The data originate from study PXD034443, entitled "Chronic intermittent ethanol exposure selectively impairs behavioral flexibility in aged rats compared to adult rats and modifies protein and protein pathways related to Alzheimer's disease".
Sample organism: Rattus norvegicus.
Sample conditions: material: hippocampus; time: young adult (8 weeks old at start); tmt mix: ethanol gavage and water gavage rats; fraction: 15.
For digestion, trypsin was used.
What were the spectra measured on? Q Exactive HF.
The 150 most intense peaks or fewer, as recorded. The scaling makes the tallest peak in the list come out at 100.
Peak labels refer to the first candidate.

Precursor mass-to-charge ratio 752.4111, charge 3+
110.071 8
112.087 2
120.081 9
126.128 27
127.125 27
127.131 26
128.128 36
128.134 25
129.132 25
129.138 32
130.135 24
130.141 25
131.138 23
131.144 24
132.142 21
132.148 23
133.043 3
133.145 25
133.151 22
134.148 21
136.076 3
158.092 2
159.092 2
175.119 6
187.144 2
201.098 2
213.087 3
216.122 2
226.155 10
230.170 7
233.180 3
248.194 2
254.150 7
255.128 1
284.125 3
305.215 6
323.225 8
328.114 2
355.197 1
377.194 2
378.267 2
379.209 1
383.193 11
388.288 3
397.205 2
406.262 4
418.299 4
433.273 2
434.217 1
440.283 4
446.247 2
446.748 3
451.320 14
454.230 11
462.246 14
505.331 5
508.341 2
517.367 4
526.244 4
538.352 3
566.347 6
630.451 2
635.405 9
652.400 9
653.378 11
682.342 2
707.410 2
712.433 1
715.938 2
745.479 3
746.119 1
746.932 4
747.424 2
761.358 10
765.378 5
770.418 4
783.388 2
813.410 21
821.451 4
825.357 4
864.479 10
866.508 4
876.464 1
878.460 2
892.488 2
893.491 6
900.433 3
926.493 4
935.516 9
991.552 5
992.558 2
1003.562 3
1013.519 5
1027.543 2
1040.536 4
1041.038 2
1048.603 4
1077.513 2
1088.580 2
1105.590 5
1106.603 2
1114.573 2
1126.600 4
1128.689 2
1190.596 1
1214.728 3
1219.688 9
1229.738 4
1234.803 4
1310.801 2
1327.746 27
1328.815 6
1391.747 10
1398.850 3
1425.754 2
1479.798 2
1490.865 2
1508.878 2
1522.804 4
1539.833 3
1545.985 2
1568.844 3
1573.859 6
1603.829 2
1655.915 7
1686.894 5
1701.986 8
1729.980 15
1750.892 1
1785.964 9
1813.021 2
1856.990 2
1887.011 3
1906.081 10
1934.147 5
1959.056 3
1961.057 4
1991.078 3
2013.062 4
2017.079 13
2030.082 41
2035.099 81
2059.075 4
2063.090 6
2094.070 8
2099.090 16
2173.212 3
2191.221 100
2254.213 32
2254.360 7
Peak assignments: y(1) (175.119), y(3) (379.209), y(4) (526.244), y(7) (825.357), y(12) (1391.747), y(14) (1603.829), y(15) (1750.892), b(1) (406.262), b(2) (505.331), b(3) (652.400), b(5) (864.479), b(6) (935.516), b(7) (1048.603), b(10) 2+ (715.938), b(13) (1729.980), y(1)-NH3 (158.092), y(4)-CH4SO (462.246), y(7)-CH4SO (761.358), y(9)-NH3 (1077.513), y(10)-NH3 (1190.596), y(12)-CH4SO (1327.746), y(14)-CH4SO (1539.833), y(15)-CH4SO (1686.894), y(16)-CH4SO (1785.964), b(14)-CH4SO (1813.021), b(16)-H2O (2063.090), a(1) (378.267), a(13) (1701.986), imm R-NH3 (112.087), imm F (120.081), whole tag (305.215), reporter ion (126.128), reporter ion (127.125), reporter ion (127.131), reporter ion (128.128), reporter ion (128.134), reporter ion (129.132), reporter ion (129.138), reporter ion (130.135), reporter ion (130.141), reporter ion (131.138), reporter ion (131.144), reporter ion (132.142), reporter ion (132.148), reporter ion (133.145), reporter ion (133.151), reporter ion (134.148)
Peptide call: (+304.21)-TVFPDAIIIRPSDM(+15.99)FGR
Estimated probability: 90%
Lower-ranked matches: n/a
Mods: a TMTpro tag on the N-terminus and oxidation on M14
Precursor error: +0.4 ppm
Share of listed intensity explained: 47%
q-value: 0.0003
Residues the ladder does not order: P4-D5, I8-R10, P11-D13, F15-G16